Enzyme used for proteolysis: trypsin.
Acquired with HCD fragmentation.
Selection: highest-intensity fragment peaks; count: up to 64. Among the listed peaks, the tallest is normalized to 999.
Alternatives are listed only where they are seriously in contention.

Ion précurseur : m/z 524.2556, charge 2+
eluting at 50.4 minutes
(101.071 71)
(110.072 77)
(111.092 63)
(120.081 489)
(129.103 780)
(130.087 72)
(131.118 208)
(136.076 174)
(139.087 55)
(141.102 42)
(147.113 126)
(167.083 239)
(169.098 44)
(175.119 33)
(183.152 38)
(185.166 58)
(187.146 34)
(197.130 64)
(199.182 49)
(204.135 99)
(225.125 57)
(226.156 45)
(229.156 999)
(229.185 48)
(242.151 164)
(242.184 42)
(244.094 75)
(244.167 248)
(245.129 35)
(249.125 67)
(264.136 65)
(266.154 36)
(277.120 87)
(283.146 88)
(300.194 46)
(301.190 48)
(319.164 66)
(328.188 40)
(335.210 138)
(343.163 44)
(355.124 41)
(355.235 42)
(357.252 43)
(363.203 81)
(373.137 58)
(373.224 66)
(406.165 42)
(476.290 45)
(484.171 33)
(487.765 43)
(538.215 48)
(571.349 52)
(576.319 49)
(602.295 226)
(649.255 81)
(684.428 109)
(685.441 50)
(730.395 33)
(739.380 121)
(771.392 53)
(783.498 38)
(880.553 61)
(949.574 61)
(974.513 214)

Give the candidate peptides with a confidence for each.
FEEDQVAPL (confidence 98%)

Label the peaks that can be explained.
Imm-Q: 101.07
Imm-F: 120.08
y2: 229.16
a2: 249.13
b2: 277.12
y3: 300.19
DQV internal: 343.16
EDQ-H2O internal: 355.12
EDQ internal: 373.14
b3: 406.17
b5: 649.26
y7: 771.39
Likely co-fragmented peptide: LQLLKPFKPWDGK/3 at m/z 523.98, with y1 147.11, y2 204.14, b2 242.15, y3 319.16, b3 355.24, y5 602.30, y6 730.40, y8 974.51